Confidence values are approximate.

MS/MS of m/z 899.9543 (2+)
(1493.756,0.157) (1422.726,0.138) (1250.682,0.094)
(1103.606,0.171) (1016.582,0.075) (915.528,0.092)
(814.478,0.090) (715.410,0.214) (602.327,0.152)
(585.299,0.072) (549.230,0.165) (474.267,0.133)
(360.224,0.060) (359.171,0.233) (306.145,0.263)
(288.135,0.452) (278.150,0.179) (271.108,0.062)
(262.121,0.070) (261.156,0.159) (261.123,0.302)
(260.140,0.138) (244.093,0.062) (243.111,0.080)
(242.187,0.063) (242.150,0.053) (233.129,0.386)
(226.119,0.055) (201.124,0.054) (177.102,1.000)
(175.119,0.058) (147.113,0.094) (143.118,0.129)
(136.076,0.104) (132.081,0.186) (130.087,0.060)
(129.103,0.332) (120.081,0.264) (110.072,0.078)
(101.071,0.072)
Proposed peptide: [Carbamidomethyl]-FTAGDFSTTVIQNVNK (prob. 0.70); something unlisted (prob. 0.30)
Interpreted peaks:
147.113  y1
261.156  y2
360.224  y3
474.267  y4
602.327  y5
715.410  y6
814.478  y7
915.528  y8
1016.582  y9
1103.606  y10
1250.682  y11
1422.726  y13
1493.756  y14
306.145  b2
549.230  b5
129.103  y1-H2O
130.087  y1-NH3
585.299  y5-NH3
288.135  b2-H2O
359.171  b3-H2O
177.102  a1
278.150  a2
201.124  int TV
242.150  int IQ
243.111  int QN
244.093  int AGD
101.071  imm(Q)
120.081  imm(F)

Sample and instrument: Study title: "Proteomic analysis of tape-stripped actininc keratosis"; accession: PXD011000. The sample is from Homo sapiens. Tape-stripped stratum corneum; RapiGest extraction with sonication and heating, TCEP reduction, iodoacetamide alkylation, trypsin digestion, Oasis HLB desalting; label-free LC-MS/MS on Q Exactive. The protease used was trypsin. Precursors were fragmented using HCD; instrument: Q Exactive.